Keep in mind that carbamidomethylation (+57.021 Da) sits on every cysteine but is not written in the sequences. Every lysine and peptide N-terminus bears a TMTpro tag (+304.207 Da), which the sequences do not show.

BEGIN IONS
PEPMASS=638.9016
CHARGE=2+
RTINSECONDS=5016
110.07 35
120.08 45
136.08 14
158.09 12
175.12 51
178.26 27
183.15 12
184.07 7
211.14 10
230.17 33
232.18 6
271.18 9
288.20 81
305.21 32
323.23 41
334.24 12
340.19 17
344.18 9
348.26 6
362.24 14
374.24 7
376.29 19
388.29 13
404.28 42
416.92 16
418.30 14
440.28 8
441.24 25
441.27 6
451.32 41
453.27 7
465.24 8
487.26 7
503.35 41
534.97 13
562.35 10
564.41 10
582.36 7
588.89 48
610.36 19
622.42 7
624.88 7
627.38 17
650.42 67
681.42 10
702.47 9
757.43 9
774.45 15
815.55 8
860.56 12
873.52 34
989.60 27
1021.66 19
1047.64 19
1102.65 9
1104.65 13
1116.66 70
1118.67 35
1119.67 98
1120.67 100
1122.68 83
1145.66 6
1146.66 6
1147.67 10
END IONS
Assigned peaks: y1 +R 175.12 | y2 +L 288.20 | y5 +PLE 627.38 | y6 +F 774.45 | y7 +V 873.52 | b1 +V 404.28 | b2 +V 503.35 | b3 +F 650.42 | b5 +PL 860.56 | b6 +E 989.60 | y1-NH3 158.09 | y2-NH3 271.18 | y5-NH3 610.36 | y6-NH3 757.43 | a1 376.29 | a3 622.42 | internal-PLE 340.19 | internal-PLEL 453.27 | internal-FPLE 487.26 | immonium F 120.08 | cleaved tag 305.21
Suggested sequence: VVFPLELR 0.99
PTMs: only the fixed ones; Elemental formula: C55[13C]7H102N12[15N]2O14; Monoisotopic mass: 1275.7875 Da; Intensity explained: 37%

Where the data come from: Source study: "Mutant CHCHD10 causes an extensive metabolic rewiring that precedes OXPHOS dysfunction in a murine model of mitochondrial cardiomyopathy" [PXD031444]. Organism of origin: Mus musculus. Sample details: material: heart. The sample was digested using trypsin. Acquisition: HCD on Orbitrap Fusion Lumos.